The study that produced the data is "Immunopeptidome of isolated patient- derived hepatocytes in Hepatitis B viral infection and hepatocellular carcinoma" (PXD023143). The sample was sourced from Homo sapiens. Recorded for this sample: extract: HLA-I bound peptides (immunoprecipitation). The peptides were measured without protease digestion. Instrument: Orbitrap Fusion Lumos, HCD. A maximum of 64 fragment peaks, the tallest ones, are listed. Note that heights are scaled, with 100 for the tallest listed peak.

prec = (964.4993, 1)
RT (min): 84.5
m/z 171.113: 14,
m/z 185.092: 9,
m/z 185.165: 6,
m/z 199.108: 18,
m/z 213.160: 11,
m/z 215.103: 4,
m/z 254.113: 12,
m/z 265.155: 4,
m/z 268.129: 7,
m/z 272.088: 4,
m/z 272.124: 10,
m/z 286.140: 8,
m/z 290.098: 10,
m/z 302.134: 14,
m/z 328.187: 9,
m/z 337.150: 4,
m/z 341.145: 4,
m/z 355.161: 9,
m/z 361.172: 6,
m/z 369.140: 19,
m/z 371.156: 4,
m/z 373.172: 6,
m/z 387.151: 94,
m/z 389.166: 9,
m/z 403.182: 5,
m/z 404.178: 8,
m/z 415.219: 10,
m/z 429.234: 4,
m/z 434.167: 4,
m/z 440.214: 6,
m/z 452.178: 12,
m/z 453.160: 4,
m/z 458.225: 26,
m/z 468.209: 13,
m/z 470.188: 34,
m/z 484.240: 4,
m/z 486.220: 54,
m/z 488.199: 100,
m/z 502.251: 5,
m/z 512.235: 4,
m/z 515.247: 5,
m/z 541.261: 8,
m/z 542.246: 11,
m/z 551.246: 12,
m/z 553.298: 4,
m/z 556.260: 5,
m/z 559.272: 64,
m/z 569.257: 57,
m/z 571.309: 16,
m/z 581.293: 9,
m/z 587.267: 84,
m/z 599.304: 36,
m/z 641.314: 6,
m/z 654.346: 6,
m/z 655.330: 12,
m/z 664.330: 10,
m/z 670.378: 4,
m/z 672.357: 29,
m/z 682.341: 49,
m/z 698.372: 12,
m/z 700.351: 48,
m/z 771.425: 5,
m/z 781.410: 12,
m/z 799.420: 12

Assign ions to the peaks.
265.16,y2 +VF
199.11,b2 +TP
286.14,b3 +S
373.17,b4 +S
488.20,b5 +D
587.27,b6 +V
700.35,b7 +L
799.42,b8 +V
355.16,b4-H2O
470.19,b5-H2O
569.26,b6-H2O
682.34,b7-H2O
781.41,b8-H2O
171.11,a2
559.27,a6
672.36,a7
771.43,a8
185.09,internal PS
185.17,internal VL-CO
213.16,internal VL
215.10,internal DV
254.11,internal PSS-H2O
272.09,internal SSD-H2O
272.12,internal PSS
290.10,internal SSD
302.13,internal SDV
328.19,internal DVL
387.15,internal PSSD
389.17,internal SSDV
415.22,internal SDVL
486.22,internal PSSDV
599.30,internal PSSDVL

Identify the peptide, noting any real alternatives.
* TPSSDVLVF - 99%

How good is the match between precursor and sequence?
+0.7 ppm, based on a calculated m/z of 964.4986.

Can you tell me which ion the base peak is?
The peak at m/z 488.199 belongs to b5, i.e. the first 5 residues (TPSSD), charge 1+.

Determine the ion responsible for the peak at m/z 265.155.
The peak at m/z 265.155 is y2: the last 2 residues (VF), charge 1+.

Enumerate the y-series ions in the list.
y2.